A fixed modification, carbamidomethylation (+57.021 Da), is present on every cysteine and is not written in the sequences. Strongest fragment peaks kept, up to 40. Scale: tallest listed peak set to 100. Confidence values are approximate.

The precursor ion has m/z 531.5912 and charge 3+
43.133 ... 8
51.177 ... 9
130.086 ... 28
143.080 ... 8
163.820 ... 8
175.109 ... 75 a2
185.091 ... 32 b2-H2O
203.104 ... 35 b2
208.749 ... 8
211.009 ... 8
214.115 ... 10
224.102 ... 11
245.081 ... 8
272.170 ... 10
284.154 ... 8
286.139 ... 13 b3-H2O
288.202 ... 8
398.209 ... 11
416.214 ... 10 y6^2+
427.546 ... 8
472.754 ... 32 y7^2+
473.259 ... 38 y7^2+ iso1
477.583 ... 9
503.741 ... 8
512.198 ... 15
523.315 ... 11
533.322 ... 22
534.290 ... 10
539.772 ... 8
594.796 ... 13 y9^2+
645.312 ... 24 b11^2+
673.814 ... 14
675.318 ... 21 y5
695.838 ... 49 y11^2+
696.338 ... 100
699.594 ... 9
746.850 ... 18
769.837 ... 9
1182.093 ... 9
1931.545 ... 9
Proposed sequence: TTTTEDLRHYAER, almost certain
Elemental formula: C66H105N21O25
Monoisotopic mass: 1591.7590 Da
Explained intensity: 46%
Residues the ladder does not order: E5-D6, H9-A11, E12-R13

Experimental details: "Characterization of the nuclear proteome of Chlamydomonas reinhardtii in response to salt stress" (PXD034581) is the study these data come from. Origin (species): Chlamydomonas reinhardtii. Recorded for this sample: strain: CC-503 cw92 mt+; material: cells; extract: nuclear proteins; medium: TAP medium; time: 24 h. The proteins were cleaved with trypsin. Instrument: maXis.